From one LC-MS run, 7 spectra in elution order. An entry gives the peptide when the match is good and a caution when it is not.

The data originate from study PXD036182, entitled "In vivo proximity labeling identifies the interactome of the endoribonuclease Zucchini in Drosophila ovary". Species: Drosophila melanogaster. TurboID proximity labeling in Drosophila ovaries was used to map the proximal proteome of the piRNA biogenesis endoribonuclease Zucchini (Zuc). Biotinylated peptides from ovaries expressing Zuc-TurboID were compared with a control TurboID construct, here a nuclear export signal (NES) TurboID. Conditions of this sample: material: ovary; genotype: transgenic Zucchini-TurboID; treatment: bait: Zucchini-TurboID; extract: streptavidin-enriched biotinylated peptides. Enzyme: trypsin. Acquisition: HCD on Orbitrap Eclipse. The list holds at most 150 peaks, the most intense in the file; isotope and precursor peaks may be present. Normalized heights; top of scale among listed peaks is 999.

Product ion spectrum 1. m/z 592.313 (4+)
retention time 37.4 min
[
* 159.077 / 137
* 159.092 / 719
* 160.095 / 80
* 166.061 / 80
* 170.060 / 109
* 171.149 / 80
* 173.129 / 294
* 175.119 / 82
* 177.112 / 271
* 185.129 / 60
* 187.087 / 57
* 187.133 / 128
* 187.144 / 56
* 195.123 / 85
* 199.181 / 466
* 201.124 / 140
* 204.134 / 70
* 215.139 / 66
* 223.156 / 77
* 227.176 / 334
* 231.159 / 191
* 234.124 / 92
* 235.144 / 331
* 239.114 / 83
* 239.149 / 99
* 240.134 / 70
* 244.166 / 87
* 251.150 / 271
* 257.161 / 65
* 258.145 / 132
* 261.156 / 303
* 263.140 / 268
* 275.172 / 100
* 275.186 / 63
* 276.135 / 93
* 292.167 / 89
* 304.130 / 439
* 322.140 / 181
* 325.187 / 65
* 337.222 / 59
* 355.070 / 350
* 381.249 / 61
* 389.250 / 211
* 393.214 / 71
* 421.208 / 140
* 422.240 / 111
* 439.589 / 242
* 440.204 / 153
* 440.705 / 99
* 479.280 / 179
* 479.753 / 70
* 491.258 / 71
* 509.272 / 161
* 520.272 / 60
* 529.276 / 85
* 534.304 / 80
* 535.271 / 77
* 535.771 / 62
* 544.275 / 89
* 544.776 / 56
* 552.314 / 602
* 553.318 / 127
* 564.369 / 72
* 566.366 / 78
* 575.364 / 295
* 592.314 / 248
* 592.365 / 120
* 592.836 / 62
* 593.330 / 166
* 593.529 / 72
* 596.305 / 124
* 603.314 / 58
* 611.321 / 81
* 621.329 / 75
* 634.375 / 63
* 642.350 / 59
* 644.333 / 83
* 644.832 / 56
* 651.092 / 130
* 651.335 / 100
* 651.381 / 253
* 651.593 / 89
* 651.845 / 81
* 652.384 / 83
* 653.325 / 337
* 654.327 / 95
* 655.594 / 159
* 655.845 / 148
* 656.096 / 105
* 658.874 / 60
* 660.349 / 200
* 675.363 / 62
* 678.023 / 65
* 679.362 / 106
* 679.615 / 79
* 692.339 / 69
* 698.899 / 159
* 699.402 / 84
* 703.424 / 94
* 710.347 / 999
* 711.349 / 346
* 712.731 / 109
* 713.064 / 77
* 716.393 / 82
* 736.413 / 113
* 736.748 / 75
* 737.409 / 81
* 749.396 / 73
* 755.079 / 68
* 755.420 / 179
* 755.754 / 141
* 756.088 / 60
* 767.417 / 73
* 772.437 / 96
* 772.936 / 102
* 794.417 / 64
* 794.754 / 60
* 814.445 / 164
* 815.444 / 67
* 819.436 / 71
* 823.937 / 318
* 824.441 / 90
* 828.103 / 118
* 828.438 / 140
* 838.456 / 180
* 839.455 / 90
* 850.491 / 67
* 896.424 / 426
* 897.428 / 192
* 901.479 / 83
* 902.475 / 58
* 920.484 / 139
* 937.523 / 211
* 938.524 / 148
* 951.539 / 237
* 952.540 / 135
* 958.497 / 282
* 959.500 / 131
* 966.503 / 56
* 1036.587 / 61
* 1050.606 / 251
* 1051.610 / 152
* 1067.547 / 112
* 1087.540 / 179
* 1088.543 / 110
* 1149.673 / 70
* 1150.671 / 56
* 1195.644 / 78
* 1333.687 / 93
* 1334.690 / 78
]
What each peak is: 275.17 = y2; 422.24 = y3; 509.27 = y4; 596.31 = y5; 653.33 = y6; 710.35 = y7; 896.42 = y8; 1333.69 = y13; 159.08 = b2; 322.14 = b3; 421.21 = b4; 520.27 = b5; 621.33 = b6; 679.36 = b13^2; 257.16 = y2-18; 258.15 = y2-17; 491.26 = y4-18; 692.34 = y7-18; 440.20 = y8-17^2; 304.13 = b3-18; 603.31 = b6-18; 920.48 = b18-18^2; 393.21 = a4; 593.33 = a6; 592.31 = precursor^4; 325.19 = int. PGVA; 159.09 = immonium W; 160.10 = immonium W 13C; 440.71 = y8-17^2 13C; 654.33 = y6 13C; 711.35 = y7 13C; 897.43 = y8 13C; 1334.69 = y13 13C
Hits:
#1 GTYVVTFHKPGVAIWGGSSFQK | confident, 99%

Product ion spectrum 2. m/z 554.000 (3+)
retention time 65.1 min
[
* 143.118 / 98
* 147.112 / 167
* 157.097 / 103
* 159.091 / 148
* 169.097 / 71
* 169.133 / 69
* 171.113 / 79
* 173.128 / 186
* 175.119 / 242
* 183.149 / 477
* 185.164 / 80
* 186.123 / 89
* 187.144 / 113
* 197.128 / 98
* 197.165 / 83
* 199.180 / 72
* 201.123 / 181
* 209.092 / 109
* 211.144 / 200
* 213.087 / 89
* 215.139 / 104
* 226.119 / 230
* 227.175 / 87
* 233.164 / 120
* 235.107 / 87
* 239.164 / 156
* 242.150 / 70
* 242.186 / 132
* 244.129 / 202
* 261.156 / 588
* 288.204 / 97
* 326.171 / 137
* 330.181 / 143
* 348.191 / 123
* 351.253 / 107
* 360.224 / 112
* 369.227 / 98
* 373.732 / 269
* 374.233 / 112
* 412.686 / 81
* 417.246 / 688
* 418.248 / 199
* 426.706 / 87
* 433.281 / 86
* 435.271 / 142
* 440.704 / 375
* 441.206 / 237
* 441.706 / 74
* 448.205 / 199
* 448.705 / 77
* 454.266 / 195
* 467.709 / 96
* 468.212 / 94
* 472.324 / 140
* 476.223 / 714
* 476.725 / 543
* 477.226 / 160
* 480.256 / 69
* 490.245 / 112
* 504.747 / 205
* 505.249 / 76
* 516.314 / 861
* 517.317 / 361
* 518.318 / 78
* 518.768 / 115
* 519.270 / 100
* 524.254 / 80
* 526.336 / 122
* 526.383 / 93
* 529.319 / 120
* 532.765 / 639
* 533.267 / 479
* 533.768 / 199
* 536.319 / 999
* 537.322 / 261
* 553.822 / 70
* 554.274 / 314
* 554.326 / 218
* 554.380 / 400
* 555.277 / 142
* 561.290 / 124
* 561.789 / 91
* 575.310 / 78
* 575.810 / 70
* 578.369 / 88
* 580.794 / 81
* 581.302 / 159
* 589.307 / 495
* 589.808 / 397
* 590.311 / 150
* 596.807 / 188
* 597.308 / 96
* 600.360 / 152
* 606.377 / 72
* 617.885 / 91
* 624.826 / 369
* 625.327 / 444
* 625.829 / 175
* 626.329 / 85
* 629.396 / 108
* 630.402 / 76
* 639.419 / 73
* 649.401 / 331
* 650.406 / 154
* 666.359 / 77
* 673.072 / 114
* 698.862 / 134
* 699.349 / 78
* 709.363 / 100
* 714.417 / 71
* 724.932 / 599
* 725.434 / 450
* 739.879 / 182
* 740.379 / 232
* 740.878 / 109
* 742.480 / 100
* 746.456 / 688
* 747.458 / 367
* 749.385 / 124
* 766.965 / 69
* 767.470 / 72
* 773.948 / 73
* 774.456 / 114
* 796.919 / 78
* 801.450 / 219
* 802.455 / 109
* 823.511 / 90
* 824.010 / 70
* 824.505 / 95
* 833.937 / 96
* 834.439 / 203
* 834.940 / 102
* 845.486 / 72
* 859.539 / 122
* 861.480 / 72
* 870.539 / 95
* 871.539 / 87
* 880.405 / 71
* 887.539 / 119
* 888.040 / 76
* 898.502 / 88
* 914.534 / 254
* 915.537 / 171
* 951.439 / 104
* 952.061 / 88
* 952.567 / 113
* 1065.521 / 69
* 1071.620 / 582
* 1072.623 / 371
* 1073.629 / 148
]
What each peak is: 175.12 = y1; 288.20 = y2; 435.27 = y3; 536.32 = y4; 649.40 = y5; 746.46 = y6; 373.73 = y6^2; 859.54 = y7; 1071.62 = y9; 600.36 = y10^2; 773.95 = y13^2; 201.12 = b2; 348.19 = b3; 801.45 = b7; 914.53 = b8; 330.18 = b3-18; 173.13 = a2; 326.17 = int. PDI; 454.27 = int. IKPD; 374.23 = y6^2 13C; 537.32 = y4 13C; 650.41 = y5 13C; 747.46 = y6 13C; 774.46 = y13^2 13C; 802.46 = b7 13C; 915.54 = b8 13C; 1072.62 = y9 13C; 1073.63 = y9 13C2
Hits:
#1 LSFIKPDIPITFLR | confident, 99%

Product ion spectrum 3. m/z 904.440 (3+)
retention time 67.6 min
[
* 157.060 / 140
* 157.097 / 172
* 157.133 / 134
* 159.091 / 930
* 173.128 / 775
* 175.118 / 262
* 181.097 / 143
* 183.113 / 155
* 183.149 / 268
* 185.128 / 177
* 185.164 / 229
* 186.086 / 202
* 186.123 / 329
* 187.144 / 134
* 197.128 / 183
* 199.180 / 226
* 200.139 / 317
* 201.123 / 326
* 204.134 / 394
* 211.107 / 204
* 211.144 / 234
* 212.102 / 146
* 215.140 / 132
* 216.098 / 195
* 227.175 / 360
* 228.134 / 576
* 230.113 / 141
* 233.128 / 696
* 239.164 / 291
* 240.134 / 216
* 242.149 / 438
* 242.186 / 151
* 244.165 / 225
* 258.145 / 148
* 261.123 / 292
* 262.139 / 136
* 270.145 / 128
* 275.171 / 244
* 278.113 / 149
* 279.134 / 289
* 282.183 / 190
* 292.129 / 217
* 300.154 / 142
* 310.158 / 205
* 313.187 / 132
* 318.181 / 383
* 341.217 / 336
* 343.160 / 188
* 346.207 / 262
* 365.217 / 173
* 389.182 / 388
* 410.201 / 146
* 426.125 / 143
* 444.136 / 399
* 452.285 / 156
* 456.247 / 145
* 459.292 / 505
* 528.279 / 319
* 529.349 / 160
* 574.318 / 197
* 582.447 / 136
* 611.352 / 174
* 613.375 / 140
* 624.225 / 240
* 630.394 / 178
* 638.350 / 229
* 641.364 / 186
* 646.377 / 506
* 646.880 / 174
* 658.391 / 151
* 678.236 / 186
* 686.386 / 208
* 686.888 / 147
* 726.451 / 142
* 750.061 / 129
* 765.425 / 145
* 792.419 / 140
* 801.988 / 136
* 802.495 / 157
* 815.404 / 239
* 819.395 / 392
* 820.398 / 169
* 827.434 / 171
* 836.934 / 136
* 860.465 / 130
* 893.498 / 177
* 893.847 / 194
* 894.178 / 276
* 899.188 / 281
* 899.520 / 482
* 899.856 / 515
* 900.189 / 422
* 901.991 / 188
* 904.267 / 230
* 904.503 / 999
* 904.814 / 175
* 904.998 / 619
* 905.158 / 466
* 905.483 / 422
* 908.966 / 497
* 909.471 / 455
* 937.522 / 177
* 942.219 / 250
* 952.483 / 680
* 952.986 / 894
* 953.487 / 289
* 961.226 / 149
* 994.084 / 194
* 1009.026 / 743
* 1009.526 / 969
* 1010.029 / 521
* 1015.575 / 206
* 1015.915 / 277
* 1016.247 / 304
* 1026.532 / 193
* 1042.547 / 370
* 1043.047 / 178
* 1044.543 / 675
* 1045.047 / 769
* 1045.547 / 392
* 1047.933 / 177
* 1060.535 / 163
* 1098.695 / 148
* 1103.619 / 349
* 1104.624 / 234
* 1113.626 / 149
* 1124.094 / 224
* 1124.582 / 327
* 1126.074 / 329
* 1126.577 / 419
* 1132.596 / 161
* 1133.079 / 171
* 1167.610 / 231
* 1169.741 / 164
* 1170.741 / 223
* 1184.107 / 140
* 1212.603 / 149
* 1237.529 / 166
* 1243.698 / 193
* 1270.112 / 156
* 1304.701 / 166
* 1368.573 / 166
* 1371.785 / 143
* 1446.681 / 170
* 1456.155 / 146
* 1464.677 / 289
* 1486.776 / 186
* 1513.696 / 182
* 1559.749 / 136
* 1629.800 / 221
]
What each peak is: 204.13 = y2; 275.17 = y3; 346.21 = y4; 459.29 = y5; 574.32 = y6; 1243.70 = y11; 1371.79 = y12; 686.39 = y12^2; 1486.78 = y13; 836.93 = y14^2; 908.97 = y16^2; 952.48 = y17^2; 1009.03 = y18^2; 1044.54 = y19^2; 1126.07 = y20^2; 624.23 = b6; 186.12 = y2-18; 258.15 = y3-17; 157.06 = b2-18; 444.14 = b5-17; 678.24 = b7-17; 300.15 = int. DLA; 313.19 = int. LAAG; 528.28 = int. LWDL; 159.09 = immonium W; 686.89 = y12^2 13C; 909.47 = y16^2 13C; 952.99 = y17^2 13C; 953.49 = y17^2 13C2; 1009.53 = y18^2 13C; 1010.03 = y18^2 13C2; 1045.05 = y19^2 13C; 1045.55 = y19^2 13C2; 1126.58 = y20^2 13C
Hits:
#1 SSDGNYALSGSWDQTLRLWDLAAGK | confident, 99%

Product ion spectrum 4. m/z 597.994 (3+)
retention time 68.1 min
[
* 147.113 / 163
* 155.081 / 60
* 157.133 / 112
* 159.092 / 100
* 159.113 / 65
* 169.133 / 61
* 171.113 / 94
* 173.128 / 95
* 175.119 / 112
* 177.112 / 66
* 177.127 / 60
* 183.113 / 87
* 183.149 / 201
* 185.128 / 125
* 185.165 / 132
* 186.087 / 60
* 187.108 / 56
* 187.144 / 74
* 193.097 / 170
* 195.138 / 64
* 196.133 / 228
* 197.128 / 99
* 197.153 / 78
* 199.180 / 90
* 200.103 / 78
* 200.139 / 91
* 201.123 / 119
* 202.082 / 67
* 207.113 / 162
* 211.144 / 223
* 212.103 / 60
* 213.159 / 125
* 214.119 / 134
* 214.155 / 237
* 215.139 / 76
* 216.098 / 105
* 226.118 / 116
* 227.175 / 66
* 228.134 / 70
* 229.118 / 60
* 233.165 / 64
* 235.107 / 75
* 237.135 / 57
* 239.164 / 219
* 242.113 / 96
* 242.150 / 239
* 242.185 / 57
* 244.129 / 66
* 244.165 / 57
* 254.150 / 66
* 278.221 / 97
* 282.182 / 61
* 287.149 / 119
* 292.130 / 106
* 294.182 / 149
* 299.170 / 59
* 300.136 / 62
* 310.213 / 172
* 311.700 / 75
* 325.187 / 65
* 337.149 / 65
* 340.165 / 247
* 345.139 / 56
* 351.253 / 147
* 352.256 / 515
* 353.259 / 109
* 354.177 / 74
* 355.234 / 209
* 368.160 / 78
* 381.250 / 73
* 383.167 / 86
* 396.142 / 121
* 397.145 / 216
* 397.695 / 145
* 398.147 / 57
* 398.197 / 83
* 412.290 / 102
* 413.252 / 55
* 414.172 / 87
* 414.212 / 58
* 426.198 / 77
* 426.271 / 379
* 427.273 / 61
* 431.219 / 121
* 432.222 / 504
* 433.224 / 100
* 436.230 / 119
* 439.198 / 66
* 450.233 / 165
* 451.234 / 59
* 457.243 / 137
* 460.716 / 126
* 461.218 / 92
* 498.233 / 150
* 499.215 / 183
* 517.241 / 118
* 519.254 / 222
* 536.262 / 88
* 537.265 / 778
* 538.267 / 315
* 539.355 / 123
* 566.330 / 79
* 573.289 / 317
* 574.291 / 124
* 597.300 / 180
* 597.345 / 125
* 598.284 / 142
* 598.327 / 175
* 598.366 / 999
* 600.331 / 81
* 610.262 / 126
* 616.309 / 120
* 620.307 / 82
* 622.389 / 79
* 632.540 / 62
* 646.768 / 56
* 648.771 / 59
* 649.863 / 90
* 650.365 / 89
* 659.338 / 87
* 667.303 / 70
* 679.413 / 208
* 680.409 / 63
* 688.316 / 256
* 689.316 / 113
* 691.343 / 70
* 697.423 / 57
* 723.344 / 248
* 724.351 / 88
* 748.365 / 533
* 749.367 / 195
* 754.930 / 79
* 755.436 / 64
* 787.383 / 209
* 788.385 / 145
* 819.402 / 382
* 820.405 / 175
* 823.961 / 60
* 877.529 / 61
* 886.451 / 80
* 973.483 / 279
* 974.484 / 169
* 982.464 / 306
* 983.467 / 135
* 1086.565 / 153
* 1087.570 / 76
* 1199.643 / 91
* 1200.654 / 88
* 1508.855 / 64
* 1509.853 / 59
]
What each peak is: 147.11 = y1; 294.18 = y2; 457.24 = y3; 620.31 = y4; 691.34 = y5; 748.37 = y6; 819.40 = y7; 982.46 = y8; 242.15 = b2; 355.23 = b3; 426.27 = b4; 539.36 = b5; 697.42 = b7; 622.39 = b6-18; 679.41 = b7-18; 214.16 = a2; 200.10 = int. AGA; 292.13 = int. YAG; 427.27 = b4 13C; 749.37 = y6 13C; 820.41 = y7 13C; 983.47 = y8 13C
Hits:
#1 (+57.02)-ALLALTGIYAGAYYFK | leaning, 70%
#2 anything else | doubtful, 30%

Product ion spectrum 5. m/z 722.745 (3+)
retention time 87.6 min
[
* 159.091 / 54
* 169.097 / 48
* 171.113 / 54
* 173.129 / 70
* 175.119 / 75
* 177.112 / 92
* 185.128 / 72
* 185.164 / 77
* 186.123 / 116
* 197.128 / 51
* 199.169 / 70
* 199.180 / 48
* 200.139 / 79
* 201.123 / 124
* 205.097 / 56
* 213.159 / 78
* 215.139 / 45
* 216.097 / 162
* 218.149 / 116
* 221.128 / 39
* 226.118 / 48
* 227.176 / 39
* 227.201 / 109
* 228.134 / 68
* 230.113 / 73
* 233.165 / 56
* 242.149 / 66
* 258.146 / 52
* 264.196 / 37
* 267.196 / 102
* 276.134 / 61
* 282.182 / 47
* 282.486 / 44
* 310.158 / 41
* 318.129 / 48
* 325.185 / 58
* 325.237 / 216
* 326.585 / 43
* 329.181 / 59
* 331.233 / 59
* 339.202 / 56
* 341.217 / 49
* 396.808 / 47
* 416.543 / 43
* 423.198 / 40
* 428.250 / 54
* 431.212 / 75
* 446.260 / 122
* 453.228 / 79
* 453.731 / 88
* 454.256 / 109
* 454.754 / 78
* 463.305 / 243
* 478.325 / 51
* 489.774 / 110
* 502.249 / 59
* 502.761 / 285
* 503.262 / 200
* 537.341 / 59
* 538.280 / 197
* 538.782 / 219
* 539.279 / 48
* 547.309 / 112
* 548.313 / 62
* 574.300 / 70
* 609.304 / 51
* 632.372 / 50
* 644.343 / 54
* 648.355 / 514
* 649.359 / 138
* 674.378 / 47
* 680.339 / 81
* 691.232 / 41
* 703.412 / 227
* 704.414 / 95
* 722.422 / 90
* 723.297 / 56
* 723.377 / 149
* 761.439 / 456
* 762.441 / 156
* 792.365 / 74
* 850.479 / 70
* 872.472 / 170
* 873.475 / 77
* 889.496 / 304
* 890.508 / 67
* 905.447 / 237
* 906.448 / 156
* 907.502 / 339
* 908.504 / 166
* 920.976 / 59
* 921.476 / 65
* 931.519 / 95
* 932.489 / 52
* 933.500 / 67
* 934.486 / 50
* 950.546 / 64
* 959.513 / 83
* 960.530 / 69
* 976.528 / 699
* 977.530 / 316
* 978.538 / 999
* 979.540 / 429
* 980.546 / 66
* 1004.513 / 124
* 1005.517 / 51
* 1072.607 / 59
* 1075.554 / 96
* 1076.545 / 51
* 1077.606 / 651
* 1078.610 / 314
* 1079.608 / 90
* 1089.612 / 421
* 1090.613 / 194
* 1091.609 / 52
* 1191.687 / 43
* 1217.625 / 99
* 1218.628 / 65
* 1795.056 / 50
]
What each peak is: 218.15 = y2; 331.23 = y3; 446.26 = y4; 547.31 = y5; 648.36 = y6; 761.44 = y7; 889.50 = y8; 976.53 = y9; 1089.61 = y10; 186.12 = b1; 632.37 = b5; 703.41 = b6; 850.48 = b7; 907.50 = b8; 454.26 = b8^2; 978.54 = b9; 489.77 = b9^2; 1077.61 = b10; 200.14 = y2-18; 201.12 = y2-17; 428.25 = y4-18; 872.47 = y8-17; 282.18 = b2-17; 339.20 = b3-17; 960.53 = b9-18; 950.55 = a9; 171.11 = int. IG; 185.13 = int. IA; 185.16 = int. VL-28; 197.13 = int. LT-18; 205.10 = int. FG; 213.16 = int. VL; 215.14 = int. LT; 216.10 = int. SQ; 228.13 = int. GAV; 242.15 = int. QL; 276.13 = int. AFG; 318.13 = int. TTD; 329.18 = int. LSQ; 341.22 = int. GAVL; 431.21 = int. LTTD; 454.75 = b8^2 13C; 548.31 = y5 13C; 649.36 = y6 13C; 704.41 = b6 13C; 762.44 = y7 13C; 873.48 = y8-17 13C; 890.51 = y8 13C; 908.50 = b8 13C; 977.53 = y9 13C; 979.54 = b9 13C; 980.55 = b9 13C2; 1078.61 = b10 13C; 1079.61 = b10 13C2; 1090.61 = y10 13C; 1091.61 = y10 13C2
Hits:
#1 (+57.02)-KIGIYAFGAVLSQLTTDIAK | tentative, 60%
#2 K(+57.02)IGIYAFGAVLSQLTTDIAK | doubtful, 30%

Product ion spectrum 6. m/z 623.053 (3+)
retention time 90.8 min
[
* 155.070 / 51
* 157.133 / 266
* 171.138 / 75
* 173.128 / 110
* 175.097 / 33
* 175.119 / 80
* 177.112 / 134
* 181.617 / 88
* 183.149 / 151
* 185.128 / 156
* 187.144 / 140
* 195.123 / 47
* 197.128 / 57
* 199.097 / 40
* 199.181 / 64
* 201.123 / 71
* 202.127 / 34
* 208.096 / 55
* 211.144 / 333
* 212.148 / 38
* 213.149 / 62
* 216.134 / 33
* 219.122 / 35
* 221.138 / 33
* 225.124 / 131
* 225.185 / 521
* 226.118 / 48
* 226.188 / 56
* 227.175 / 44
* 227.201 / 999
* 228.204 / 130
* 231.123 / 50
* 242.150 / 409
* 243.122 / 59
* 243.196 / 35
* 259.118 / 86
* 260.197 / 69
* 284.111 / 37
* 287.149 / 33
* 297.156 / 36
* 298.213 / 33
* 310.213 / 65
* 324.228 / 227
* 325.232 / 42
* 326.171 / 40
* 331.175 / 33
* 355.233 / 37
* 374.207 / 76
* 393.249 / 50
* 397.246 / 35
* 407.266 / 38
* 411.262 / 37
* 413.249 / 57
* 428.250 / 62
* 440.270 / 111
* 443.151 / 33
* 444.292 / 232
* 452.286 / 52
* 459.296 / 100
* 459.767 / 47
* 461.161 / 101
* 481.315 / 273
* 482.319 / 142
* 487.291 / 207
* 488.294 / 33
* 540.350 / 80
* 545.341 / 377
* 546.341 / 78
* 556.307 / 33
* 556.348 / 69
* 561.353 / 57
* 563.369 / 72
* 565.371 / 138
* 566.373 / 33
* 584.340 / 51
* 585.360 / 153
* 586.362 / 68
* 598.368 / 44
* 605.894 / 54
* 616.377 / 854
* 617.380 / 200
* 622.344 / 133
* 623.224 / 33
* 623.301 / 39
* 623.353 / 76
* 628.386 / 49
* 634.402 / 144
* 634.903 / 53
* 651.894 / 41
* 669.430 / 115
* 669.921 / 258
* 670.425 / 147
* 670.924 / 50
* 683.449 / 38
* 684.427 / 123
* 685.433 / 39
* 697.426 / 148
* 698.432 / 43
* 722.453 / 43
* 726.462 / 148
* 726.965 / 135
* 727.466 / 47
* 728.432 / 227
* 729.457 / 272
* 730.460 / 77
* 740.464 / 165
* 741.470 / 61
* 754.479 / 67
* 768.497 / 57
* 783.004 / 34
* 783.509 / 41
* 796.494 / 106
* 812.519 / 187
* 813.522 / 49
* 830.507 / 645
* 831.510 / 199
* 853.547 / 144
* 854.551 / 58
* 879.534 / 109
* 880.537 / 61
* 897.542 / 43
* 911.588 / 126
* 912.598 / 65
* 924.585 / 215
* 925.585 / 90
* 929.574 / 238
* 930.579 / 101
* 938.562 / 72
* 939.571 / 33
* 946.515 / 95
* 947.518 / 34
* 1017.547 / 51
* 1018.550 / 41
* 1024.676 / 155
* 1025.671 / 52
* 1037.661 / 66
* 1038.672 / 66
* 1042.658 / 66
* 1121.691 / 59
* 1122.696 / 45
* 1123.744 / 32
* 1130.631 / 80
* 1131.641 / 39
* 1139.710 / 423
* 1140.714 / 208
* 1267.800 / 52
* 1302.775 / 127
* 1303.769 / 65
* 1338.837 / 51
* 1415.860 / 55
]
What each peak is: 175.12 = y1; 444.29 = y4; 545.34 = y5; 616.38 = y6; 729.46 = y7; 830.51 = y8; 929.57 = y9; 1042.66 = y10; 1139.71 = y11; 1302.78 = y12; 651.89 = y12^2; 1415.86 = y13; 585.36 = y16^3; 242.15 = b2; 452.29 = b4; 565.37 = b5; 728.43 = b6; 938.56 = b8; 598.37 = y6-18; 1121.69 = y11-18; 561.35 = y11-18^2; 225.12 = b2-17; 310.21 = int. PLV; 324.23 = int. PLI; 374.21 = int. IYP; 411.26 = int. PLVT; 487.29 = int. PLIY; 584.34 = int. PLIYP; 697.43 = int. PLIYPL; 325.23 = int. PLI 13C; 488.29 = int. PLIY 13C; 546.34 = y5 13C; 566.37 = b5 13C; 617.38 = y6 13C; 698.43 = int. PLIYPL 13C; 730.46 = y7 13C; 831.51 = y8 13C; 930.58 = y9 13C; 939.57 = b8 13C; 1122.70 = y11-18 13C; 1140.71 = y11 13C; 1303.77 = y12 13C
Hits:
#1 LQPLIYPLVTIATGVIR | confident, 99%

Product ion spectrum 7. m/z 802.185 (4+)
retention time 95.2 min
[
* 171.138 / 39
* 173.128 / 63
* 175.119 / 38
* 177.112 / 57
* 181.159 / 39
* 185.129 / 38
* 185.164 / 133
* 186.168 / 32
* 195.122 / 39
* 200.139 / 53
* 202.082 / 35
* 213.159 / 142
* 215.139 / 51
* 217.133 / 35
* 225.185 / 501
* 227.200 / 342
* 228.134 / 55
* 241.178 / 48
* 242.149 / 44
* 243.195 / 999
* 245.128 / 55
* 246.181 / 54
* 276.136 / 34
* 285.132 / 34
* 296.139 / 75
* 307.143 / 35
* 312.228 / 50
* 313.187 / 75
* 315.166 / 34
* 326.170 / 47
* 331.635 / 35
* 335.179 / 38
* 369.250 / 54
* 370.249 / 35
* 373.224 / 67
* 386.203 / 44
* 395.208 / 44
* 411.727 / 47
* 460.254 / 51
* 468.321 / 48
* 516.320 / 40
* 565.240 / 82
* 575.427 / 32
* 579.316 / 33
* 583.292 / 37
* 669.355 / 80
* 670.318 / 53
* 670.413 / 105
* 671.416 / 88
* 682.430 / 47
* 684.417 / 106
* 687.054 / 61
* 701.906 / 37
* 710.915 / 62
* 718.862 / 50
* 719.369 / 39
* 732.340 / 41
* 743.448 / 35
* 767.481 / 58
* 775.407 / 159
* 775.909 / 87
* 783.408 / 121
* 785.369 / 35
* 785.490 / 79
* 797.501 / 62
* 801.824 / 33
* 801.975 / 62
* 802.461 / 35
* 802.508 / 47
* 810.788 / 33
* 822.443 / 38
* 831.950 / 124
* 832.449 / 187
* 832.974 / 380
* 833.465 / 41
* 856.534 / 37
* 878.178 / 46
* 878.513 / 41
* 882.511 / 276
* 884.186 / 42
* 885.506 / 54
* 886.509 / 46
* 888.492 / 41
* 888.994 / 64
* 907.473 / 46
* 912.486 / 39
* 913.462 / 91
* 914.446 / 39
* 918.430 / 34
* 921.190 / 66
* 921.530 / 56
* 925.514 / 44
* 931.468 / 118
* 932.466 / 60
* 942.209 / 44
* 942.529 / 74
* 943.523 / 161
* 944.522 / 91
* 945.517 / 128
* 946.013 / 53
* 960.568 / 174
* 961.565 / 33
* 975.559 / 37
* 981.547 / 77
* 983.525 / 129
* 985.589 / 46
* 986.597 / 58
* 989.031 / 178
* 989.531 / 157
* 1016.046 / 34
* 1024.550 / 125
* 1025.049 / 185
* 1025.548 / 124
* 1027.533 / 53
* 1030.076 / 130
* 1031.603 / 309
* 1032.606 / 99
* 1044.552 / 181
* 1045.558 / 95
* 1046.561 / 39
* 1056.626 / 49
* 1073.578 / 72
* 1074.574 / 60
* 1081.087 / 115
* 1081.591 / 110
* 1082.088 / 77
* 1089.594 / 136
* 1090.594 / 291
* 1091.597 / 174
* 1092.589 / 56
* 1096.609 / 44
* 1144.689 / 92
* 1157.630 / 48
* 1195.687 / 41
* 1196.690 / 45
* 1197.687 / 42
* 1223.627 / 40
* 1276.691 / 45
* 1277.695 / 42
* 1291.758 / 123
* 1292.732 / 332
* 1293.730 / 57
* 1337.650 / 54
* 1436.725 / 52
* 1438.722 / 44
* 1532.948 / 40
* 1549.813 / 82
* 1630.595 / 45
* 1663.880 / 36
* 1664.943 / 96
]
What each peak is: 579.32 = y5; 1337.65 = y12; 1436.73 = y13; 718.86 = y13^2; 1549.81 = y14; 775.41 = y14^2; 831.95 = y15^2; 888.49 = y16^2; 945.52 = y17^2; 989.03 = y18^2; 1024.55 = y19^2; 1081.09 = y20^2; 983.53 = y27^3; 931.47 = b8; 1044.55 = b9; 1157.63 = b10; 177.11 = b3-17^2; 913.46 = b8-18; 914.45 = b8-17; 1027.53 = b9-17; 1276.69 = b23-17^2; 315.17 = int. LNS; 386.20 = int. IASN; 719.37 = y13^2 13C; 775.91 = y14^2 13C; 832.45 = y15^2 13C; 888.99 = y16^2 13C; 932.47 = b8 13C; 946.01 = y17^2 13C; 989.53 = y18^2 13C; 1025.05 = y19^2 13C; 1025.55 = y19^2 13C2; 1045.56 = b9 13C; 1046.56 = b9 13C2; 1081.59 = y20^2 13C; 1082.09 = y20^2 13C2
Hits:
#1 KQILNSC(+57.02)SIIASNLLLVDEVMRAGMTSLK at M+1 | fairly confident, 90%